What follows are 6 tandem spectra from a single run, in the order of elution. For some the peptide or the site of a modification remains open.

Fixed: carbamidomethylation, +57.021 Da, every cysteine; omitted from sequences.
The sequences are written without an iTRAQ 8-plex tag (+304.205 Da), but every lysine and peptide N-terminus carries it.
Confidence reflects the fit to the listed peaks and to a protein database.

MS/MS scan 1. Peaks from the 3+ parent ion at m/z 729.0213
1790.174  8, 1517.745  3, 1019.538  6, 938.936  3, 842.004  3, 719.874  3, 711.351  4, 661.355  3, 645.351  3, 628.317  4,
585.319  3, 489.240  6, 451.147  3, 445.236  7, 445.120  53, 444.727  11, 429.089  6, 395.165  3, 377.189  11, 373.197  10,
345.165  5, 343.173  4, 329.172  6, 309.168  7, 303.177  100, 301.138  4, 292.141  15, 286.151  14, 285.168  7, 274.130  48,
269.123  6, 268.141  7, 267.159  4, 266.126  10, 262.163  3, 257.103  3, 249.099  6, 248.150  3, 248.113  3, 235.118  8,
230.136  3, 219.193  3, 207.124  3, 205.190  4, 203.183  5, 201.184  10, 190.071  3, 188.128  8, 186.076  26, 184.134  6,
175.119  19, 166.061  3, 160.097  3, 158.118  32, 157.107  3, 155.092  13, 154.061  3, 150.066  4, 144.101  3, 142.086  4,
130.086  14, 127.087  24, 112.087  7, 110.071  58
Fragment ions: none
Peptide: no confident match
Precursor neutral mass: 2184.042 Da

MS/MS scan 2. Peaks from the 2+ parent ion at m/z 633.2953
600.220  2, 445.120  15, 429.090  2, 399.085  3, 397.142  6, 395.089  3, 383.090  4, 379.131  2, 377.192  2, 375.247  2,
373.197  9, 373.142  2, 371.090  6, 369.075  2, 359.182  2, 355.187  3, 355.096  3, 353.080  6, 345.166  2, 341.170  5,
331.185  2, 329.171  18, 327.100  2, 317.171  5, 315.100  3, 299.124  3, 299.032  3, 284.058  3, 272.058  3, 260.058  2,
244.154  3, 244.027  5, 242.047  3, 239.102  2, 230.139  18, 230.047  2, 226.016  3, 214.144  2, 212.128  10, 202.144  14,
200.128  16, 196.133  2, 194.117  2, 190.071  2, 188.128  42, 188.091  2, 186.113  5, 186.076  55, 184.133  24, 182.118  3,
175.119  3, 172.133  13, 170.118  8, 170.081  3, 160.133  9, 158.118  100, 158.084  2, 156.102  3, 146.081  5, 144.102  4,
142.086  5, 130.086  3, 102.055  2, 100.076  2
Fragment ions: none
Peptide: none found
Precursor neutral mass: 1264.576 Da

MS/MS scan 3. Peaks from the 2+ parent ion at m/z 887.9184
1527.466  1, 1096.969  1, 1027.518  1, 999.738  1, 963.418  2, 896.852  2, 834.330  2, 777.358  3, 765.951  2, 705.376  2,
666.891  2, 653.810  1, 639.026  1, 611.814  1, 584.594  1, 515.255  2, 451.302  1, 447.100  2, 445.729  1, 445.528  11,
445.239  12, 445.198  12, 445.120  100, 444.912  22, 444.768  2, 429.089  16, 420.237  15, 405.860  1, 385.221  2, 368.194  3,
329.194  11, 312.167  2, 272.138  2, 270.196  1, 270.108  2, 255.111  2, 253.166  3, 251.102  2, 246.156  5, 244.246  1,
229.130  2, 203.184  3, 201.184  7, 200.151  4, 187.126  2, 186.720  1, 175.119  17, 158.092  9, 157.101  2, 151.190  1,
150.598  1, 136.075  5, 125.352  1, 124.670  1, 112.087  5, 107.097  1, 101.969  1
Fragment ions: none
Peptide: unidentified
Precursor neutral mass: 1773.822 Da

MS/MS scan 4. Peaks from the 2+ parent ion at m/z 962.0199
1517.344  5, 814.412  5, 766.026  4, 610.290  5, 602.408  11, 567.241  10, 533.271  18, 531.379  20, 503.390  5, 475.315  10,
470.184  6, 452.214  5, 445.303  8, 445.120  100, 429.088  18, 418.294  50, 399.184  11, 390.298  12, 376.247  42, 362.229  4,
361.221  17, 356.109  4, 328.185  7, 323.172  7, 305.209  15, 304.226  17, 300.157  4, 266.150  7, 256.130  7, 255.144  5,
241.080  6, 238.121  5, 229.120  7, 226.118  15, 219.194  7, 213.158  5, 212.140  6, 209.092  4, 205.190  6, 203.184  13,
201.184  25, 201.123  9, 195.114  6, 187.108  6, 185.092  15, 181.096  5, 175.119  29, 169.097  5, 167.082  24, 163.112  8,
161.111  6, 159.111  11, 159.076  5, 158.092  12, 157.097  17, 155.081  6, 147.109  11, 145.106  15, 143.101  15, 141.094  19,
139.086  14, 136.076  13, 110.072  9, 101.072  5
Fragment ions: none
Peptide: none found
Precursor neutral mass: 1922.025 Da

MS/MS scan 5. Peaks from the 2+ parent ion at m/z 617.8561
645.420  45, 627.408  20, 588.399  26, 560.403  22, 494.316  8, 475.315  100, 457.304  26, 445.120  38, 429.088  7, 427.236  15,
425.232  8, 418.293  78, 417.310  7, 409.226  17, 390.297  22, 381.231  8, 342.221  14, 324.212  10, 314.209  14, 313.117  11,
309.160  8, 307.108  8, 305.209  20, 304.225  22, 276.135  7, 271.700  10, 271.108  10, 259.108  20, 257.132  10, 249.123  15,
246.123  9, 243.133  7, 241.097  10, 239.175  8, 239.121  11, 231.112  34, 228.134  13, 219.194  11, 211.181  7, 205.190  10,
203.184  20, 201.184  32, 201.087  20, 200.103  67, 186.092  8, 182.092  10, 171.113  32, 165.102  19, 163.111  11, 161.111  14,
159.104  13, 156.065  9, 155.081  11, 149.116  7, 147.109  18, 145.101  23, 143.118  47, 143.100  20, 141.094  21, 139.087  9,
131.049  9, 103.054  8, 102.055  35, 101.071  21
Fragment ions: none
Peptide: not identified
Precursor neutral mass: 1233.698 Da

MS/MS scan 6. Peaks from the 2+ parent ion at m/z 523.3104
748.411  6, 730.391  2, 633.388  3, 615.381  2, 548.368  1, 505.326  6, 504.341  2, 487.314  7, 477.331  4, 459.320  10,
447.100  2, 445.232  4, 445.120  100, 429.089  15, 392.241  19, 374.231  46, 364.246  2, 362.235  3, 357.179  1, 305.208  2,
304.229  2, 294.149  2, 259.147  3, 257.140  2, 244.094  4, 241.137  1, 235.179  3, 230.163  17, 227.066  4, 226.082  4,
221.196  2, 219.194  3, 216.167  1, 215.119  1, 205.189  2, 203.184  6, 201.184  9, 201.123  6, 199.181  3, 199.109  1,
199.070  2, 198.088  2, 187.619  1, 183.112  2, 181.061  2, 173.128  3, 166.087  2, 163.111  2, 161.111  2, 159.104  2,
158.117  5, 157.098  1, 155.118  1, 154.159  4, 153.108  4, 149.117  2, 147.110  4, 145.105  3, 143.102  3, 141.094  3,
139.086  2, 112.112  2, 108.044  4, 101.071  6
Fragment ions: none
Peptide: unassigned
Precursor neutral mass: 1044.606 Da

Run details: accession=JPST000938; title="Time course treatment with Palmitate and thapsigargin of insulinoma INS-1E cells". The sample was obtained from Rattus rattus. Experimental condition: material: INS-1E insulinoma cells; strain: INS-1E. For digestion, trypsin was used. Fragmentation: HCD; instrument: LTQ Orbitrap Velos.